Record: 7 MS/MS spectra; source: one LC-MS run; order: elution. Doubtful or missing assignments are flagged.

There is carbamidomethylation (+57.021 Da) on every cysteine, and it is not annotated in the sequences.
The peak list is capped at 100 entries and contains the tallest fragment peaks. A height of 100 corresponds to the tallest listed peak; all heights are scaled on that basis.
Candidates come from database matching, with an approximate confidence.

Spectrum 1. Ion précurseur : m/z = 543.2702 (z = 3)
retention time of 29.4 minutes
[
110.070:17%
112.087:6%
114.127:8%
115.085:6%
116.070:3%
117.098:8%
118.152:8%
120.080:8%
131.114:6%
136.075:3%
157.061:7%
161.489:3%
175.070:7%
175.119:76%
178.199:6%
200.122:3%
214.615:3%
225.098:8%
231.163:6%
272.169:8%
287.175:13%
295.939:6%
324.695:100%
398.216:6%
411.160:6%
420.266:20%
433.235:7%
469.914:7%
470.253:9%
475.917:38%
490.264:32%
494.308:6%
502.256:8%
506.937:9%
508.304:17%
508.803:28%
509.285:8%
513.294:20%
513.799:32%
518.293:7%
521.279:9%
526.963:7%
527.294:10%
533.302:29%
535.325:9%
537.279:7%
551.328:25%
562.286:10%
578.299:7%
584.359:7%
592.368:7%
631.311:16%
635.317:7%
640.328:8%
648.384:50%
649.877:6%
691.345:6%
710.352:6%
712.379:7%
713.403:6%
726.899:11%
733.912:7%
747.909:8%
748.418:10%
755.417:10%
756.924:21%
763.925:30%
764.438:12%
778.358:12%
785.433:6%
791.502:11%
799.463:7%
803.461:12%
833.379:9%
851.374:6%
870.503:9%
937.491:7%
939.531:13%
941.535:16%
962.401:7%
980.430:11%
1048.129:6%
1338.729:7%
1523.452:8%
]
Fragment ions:
imm(R-NH3): 112.087
imm(F): 120.080
imm(Y): 136.075
a2: 175.070
y1: 175.119
y5++: 324.695
y11+++: 475.917
y3: 494.308
y4: 551.328
internal FK[Dimethyl]EE: 562.286
y5: 648.384
b7: 851.374
b8: 980.430
First choice: SDFK[Dimethyl]EESEPGYK[Dimethyl]R, probability 0.35

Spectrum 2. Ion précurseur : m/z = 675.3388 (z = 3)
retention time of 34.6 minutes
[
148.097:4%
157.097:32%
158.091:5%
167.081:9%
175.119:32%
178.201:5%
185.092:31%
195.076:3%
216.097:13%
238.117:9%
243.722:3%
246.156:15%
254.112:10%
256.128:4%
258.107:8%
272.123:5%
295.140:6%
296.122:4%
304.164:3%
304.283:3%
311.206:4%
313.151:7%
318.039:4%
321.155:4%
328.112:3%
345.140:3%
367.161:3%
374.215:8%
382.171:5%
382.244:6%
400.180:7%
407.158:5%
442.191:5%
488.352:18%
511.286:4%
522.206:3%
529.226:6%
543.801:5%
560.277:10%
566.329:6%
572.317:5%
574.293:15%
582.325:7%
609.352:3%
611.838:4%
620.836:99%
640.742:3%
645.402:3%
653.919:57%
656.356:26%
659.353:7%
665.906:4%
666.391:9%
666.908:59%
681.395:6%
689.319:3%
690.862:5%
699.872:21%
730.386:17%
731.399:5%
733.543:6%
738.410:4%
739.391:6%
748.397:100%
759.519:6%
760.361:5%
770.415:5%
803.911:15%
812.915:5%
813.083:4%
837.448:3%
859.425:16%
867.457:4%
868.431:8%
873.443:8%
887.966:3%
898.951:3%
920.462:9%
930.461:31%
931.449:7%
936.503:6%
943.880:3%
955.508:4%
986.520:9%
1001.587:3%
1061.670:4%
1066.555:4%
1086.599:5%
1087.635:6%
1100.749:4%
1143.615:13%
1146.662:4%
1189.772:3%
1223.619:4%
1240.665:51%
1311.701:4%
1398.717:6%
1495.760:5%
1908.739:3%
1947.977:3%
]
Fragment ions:
a2: 157.097
y1-NH3: 158.091
b2-H2O: 167.081
y1: 175.119
b2: 185.092
internal SQ: 216.097
internal PSA-H2O: 238.117
y2: 246.156
b3-H2O: 254.112
internal PSA: 256.128
internal QE: 258.107
b3: 272.123
internal PSQ-H2O: 295.140
internal PGK[Dimethyl]: 311.206
internal PSQ: 313.151
internal SQE: 345.140
y3: 374.215
b4-H2O: 382.171
internal APGK[Dimethyl]: 382.244
b4: 400.180
internal PSQE: 442.191
internal PGK[Dimethyl]AE: 511.286
b5: 529.226
y10++: 543.801
y5: 560.277
internal PSAPGK[Dimethyl]: 566.329
y11++: 572.317
b12-H2O++: 574.293
internal PGK[Dimethyl]AEA: 582.325
y12-H2O++: 611.838
y12++: 620.836
y13++: 656.356
y6: 659.353
y14-H2O++: 690.862
y14++: 699.872
y7: 730.386
y15-H2O++: 739.391
y15++: 748.397
y16-H2O++: 803.911
y16++: 812.915
y8: 859.425
y17-NH3++: 868.431
y18++: 920.462
y9: 930.461
y10: 1086.599
y11: 1143.615
y12-NH3: 1223.619
y12: 1240.665
y13: 1311.701
y14: 1398.717
First choice: SPSQEPSAPGK[Dimethyl]AEAVGEQAR, probability 0.90
Theoretical neutral mass: 2022.9970 Da
Protein: Eukaryotic translation initiation factor 3 subunit B (Eif3b, Q8JZQ9)
Residues whose order the peaks leave open: S1-P2, G16-E17

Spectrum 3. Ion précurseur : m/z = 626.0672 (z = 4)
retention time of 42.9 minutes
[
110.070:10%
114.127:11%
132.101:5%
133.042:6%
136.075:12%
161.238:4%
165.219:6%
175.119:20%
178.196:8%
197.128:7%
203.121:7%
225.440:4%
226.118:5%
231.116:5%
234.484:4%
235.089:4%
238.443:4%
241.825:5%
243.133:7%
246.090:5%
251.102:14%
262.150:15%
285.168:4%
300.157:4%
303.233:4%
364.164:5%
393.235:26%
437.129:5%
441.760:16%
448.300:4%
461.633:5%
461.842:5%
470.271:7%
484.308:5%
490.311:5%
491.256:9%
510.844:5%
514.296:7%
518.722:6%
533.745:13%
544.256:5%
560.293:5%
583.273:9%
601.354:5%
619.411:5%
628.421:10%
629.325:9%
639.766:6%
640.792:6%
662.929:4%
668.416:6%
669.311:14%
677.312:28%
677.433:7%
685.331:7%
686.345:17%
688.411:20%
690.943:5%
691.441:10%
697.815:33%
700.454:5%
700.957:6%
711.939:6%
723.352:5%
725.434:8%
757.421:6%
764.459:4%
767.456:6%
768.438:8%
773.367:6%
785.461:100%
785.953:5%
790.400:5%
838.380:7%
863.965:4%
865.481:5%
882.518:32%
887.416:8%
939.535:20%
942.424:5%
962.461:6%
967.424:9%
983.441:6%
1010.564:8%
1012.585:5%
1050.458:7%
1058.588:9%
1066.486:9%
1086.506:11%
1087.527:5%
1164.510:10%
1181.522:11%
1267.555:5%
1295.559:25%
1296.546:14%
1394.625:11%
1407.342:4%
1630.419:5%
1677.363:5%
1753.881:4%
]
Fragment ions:
imm(Y): 136.075
y1: 175.119
a2: 203.121
internal GPA: 226.118
b2: 231.116
internal MN: 246.090
internal YS: 251.102
y8++: 393.235
y9++: 441.760
y10++: 470.271
b9++: 533.745
b10++: 583.273
b11++: 640.792
b12++: 669.311
y7: 688.411
b13++: 697.815
y8-H2O: 767.456
y8-NH3: 768.438
y8: 785.461
y9-NH3: 865.481
y9: 882.518
y10: 939.535
y11: 1010.564
b9: 1066.486
b13: 1394.625
First choice: [Dimethyl]-AMNYSAK[Dimethyl]DEVDGGPAGPPGGAAK[Dimethyl]TR, probability 0.90
Theoretical neutral mass: 2500.2380 Da
Protein: Cell cycle control protein 50A (Tmem30a, Q8VEK0)
Residues whose order the peaks leave open: A1-M2, N3-E9, G19-T24

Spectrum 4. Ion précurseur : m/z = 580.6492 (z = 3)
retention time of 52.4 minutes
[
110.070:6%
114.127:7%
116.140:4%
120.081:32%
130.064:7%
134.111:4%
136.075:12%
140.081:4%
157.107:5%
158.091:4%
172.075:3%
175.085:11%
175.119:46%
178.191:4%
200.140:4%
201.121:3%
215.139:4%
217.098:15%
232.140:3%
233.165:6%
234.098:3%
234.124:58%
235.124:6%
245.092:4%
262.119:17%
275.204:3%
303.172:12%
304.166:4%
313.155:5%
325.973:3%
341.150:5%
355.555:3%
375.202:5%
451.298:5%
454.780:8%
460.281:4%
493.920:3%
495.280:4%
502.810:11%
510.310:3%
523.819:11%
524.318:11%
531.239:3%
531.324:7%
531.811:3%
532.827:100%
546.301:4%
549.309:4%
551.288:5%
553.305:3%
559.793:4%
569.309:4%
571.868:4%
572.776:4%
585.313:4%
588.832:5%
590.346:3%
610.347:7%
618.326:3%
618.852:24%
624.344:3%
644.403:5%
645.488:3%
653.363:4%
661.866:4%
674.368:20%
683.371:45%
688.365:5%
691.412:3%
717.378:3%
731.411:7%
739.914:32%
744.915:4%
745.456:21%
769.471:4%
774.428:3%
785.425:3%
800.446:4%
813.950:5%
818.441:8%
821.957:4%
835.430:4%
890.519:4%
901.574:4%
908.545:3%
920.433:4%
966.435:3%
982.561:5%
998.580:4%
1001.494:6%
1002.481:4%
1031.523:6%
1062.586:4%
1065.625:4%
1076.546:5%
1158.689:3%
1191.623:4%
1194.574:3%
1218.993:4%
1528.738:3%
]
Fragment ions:
imm(F): 120.081
imm(Y): 136.075
y1-H2O: 157.107
y1-NH3: 158.091
y1: 175.119
internal TI: 215.139
a2: 234.124
b2-NH3: 245.092
b2: 262.119
y2: 304.166
b3: 375.202
y7++: 451.298
y3: 460.281
y8-H2O++: 523.819
y8-NH3++: 524.318
y4: 531.324
y8++: 532.827
y9++: 590.346
y10-NH3++: 610.347
y10++: 618.852
y5: 644.403
y11-H2O++: 674.368
y11++: 683.371
y12-NH3++: 731.411
y12++: 739.914
y6: 745.456
y7: 901.574
First choice: NFIEGDYK[Dimethyl]TIAK[Dimethyl]ER, probability 0.90
Theoretical neutral mass: 1738.9254 Da
Protein: Endophilin-B1 (Sh3glb1, Q9JK48)
Residues whose order the peaks leave open: N1-F2

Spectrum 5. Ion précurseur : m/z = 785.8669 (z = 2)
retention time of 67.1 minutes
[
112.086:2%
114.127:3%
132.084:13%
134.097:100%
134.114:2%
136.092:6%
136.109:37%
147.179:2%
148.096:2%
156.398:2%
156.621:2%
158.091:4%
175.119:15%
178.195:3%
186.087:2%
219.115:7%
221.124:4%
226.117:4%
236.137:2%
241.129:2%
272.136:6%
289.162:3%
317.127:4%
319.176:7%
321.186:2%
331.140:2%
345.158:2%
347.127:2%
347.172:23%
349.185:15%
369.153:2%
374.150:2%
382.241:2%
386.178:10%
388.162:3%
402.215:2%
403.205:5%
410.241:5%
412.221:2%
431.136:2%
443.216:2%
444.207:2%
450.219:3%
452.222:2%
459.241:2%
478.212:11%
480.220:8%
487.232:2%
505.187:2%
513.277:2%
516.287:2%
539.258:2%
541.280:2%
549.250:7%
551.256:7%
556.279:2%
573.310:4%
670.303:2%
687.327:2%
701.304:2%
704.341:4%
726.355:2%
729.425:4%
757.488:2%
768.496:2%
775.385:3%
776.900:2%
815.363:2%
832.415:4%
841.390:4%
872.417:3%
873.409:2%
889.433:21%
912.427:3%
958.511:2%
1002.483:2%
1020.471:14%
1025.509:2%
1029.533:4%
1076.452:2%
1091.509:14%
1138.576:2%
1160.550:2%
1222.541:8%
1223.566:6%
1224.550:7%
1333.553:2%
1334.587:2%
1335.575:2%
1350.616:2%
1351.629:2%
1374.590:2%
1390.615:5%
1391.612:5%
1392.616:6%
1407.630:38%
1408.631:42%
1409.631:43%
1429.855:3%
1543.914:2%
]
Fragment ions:
imm(R-NH3): 112.086
a1: 136.109
y1-NH3: 158.091
y1: 175.119
internal GGA: 186.087
b2: 221.124
y2-NH3: 272.136
y2: 289.162
internal GQM: 317.127
a3: 321.186
b3: 349.185
y3-NH3: 386.178
internal GQMA: 388.162
y3: 403.205
b4: 480.220
y4: 516.287
b5: 551.256
y5-NH3: 556.279
y5: 573.310
y6-NH3: 687.327
y6: 704.341
y7: 775.385
y8: 832.415
y9-NH3: 872.417
y9: 889.433
y10: 1020.471
y11: 1091.509
y12: 1222.541
y13: 1350.616
y13 isotope: 1351.629
y14-NH3: 1390.615
y14-NH3 isotope: 1391.612
y14-NH3 2nd isotope: 1392.616
y14: 1407.630
y14 isotope: 1408.631
y14 2nd isotope: 1409.631
First choice: [Dimethyl:2H(4)]-MGQMAMGGAMGINNR, probability 0.90
Theoretical neutral mass: 1569.7186 Da
Protein: Non-POU domain-containing octamer-binding protein (Nono, Q99K48)
Residues whose order the peaks leave open: none

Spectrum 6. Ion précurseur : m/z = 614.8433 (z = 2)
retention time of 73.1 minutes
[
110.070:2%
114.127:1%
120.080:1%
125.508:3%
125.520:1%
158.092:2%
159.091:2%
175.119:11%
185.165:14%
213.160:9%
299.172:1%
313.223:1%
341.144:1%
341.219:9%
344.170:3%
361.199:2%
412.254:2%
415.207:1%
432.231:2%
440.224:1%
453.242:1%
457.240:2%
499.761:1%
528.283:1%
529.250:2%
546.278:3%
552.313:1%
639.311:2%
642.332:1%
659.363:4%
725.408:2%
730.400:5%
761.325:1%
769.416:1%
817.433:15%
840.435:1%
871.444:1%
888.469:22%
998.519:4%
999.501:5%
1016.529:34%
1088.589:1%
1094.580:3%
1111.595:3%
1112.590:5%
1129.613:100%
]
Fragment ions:
y1-NH3: 158.092
imm(W): 159.091
y1: 175.119
a2: 185.165
b2: 213.160
internal ALN: 299.172
a3: 313.223
b3: 341.219
y2-NH3: 344.170
y2: 361.199
b4: 412.254
y3-NH3: 415.207
y3: 432.231
y9-H2O++: 499.761
y4-NH3: 529.250
y4: 546.278
b6-H2O: 552.313
y5-NH3: 642.332
y5: 659.363
y6: 730.400
y7: 817.433
y8-NH3: 871.444
y8: 888.469
y9-H2O: 998.519
y9-NH3: 999.501
y9: 1016.529
y10-H2O: 1111.595
y10-NH3: 1112.590
y10: 1129.613
First choice: [Dimethyl]-ALQASALNAWR, probability 0.90
Theoretical neutral mass: 1227.6724 Da
Protein: Fructose-bisphosphate aldolase C (Aldoc, P05063)
Residues whose order the peaks leave open: none

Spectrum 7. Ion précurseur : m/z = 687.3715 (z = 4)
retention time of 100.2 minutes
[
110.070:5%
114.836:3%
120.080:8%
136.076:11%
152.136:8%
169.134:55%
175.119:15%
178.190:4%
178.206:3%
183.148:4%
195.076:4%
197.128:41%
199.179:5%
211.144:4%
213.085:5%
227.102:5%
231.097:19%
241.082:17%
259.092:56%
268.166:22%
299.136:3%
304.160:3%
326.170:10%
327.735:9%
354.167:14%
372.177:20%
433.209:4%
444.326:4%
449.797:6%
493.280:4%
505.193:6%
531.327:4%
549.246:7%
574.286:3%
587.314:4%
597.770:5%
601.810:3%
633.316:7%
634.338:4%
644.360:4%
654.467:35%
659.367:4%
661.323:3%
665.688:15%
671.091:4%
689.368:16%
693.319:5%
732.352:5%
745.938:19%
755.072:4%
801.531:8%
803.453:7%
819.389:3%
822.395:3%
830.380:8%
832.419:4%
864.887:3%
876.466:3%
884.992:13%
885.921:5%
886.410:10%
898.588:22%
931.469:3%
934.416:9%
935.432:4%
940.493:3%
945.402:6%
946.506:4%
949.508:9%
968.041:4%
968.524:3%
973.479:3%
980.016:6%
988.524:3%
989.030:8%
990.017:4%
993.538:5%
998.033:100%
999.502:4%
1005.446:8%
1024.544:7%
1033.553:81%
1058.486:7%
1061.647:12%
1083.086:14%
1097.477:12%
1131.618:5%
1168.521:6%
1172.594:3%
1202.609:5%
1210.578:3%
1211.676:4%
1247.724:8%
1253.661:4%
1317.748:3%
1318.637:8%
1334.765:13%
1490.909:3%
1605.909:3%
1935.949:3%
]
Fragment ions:
imm(F): 120.080
imm(Y): 136.076
internal PV-CO: 169.134
y1: 175.119
internal IP-CO: 183.148
internal PV: 197.128
internal IP: 211.144
internal PE: 227.102
a2: 231.097
b2-H2O: 241.082
b2: 259.092
internal PVA: 268.166
y5++: 327.735
b3-H2O: 354.167
b3: 372.177
y3: 444.326
y7++: 449.797
internal PEYD: 505.193
y8++: 531.327
y5: 654.467
y11-NH3++: 659.367
internal PEYDK[Dimethyl]: 661.323
y16+++: 665.688
y17+++: 689.368
y12++: 745.938
y6: 801.531
y13++: 803.453
y14-NH3++: 876.466
y14++: 884.992
y7: 898.588
y15-H2O++: 940.493
y15++: 949.508
b17++: 973.479
y16-H2O++: 989.030
y16++: 998.033
y17-H2O++: 1024.544
y17++: 1033.553
y8: 1061.647
y18++: 1083.086
y19++: 1131.618
y10: 1247.724
y11: 1334.765
y13: 1605.909
First choice: EEIIPVAPEYDK[Dimethyl]SGEYPFPLIK[Dimethyl]R, probability 0.90
Theoretical neutral mass: 2745.4629 Da
Protein: Medium-chain specific acyl-CoA dehydrogenase, mitochondrial (Acadm, P45952)
Residues whose order the peaks leave open: G14-E15, P19-L20, I21-K22

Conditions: The sample was sourced from Mus musculus. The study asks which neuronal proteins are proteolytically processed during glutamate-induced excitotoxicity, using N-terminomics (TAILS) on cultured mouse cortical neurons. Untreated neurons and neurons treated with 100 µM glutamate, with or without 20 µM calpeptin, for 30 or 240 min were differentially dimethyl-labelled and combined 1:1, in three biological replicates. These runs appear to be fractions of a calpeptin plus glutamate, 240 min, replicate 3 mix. Experimental condition: strain: C57BL/6; material: primary cortical neurons (embryonic, 7 days in vitro); medium: neurobasal medium with B27; extract: N-terminal peptide enrichment (TAILS); fraction: fraction 2. Enzymatic digestion was performed using trypsin. The fragmentation method was HCD, and the measurements were made on LTQ Orbitrap.